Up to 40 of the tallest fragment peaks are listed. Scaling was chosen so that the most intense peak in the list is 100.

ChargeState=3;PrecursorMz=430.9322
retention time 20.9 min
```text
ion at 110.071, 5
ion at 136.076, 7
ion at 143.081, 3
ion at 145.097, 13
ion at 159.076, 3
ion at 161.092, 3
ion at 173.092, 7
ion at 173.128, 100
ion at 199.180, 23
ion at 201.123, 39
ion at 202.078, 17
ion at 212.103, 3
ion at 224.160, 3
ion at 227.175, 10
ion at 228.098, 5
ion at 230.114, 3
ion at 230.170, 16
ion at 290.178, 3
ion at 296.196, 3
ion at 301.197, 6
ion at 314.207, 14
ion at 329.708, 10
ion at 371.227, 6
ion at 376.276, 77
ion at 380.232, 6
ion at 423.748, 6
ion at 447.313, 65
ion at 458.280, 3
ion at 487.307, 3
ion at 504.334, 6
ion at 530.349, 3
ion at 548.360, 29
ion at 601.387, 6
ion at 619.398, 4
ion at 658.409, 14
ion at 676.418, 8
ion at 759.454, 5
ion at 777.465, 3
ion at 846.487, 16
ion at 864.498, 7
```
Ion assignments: {"145.097": "int AT-CO", "159.076": "int TG", "173.092": "int AT", "173.128": "a_2", "199.180": "int II-CO", "201.123": "b_2", "212.103": "int TGA-H2O", "224.160": "y_2++", "227.175": "int II", "230.114": "int TGA", "230.170": "tag ion", "296.196": "b_3-H2O", "301.197": "y_4-H2O++", "314.207": "b_3", "329.708": "y_5-H2O++", "376.276": "y_1", "380.232": "y_6-H2O++", "423.748": "y_7-H2O++", "447.313": "y_2", "530.349": "y_3-H2O", "548.360": "y_3", "601.387": "y_4-H2O", "619.398": "y_4", "658.409": "y_5-H2O", "676.418": "y_5", "759.454": "y_6-H2O", "777.465": "y_6", "846.487": "y_7-H2O", "864.498": "y_7"}
Putative IDs:
#1 TVIISTGATAK[+229.1629] (confidence 99%)
Monoisotopic mass: 1289.7758 Da; Precursor error: -0.8 ppm; Explained intensity: 89%; Residues whose order the peaks leave open: T1-V2

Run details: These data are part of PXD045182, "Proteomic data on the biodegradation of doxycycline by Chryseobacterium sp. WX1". This sample is of Chryseobacterium sp. P567 origin. Recorded for this sample: strain: WX1; material: cells; time: 24 h; medium: doxycycline degradation medium. The enzyme used for digestion was trypsin. Recorded with HCD fragmentation (instrument: Orbitrap Exploris 480).